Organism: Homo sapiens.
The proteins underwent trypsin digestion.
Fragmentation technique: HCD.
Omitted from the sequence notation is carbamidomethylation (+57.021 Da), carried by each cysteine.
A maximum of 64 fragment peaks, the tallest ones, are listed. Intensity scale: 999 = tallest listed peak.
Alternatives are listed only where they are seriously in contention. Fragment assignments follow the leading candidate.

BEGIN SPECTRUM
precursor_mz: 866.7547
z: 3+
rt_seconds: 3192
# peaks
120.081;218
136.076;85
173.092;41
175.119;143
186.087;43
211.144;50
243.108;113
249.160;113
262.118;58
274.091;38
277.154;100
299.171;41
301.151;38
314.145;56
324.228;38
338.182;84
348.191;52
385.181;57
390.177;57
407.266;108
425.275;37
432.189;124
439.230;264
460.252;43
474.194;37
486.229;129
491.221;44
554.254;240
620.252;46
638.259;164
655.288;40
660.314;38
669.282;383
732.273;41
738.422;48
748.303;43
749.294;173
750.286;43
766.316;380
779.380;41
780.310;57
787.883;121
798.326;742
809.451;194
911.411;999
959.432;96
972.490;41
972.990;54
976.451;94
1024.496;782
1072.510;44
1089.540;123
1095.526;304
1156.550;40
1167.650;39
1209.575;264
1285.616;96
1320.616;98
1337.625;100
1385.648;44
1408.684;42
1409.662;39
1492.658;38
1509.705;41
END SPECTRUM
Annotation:
y1 +R	175.119
y2 +Y	338.182
y3 +T	439.230
y4 +D	554.254
y5 +D	669.282
y6 +E	798.326
y7 +L	911.411
y8 +L	1024.496
y9 +A	1095.526
y10 +N	1209.575
y11 +Q	1337.625
y12 +A	1408.684
y13 +T	1509.705
b2 +FN	262.118
b3 +Q	390.177
b4 +T	491.221
b5 +M(+15.99)	638.259
b6 +Q	766.316
b8 +PL	976.451
b9 +L	1089.540
y6-H2O	780.310
y11-NH3	1320.616
y11-H2O^2	660.314
y17-NH3^2	972.490
b4-NH3	474.194
b5-H2O	620.252
b6-H2O	748.303
b6-NH3	749.294
b8-NH3	959.432
b9-NH3	1072.510
internal TA	173.092
internal NA	186.087
internal PL	211.144
internal NQ	243.108
internal NAL	299.171
internal TAQ	301.151
internal AQN	314.145
internal PLL	324.228
internal AQNA	385.181
internal PLLT	425.275
F immonium	120.081
Y immonium	136.076
y17-NH3^2 isotope	972.990
Best candidate: FNQTM(+15.99)QPLLTAQNALLEDDTYR
Probability: 99%
PTMs: oxidation on M5
Elemental formula: C112H176N30O39S
Calculated monoisotopic mass: 2597.2432 Da
Protein's organism: Homo sapiens
Precursor neutral mass: 2597.242 Da
Residues whose order the peaks leave open: F1-N2, P7-L8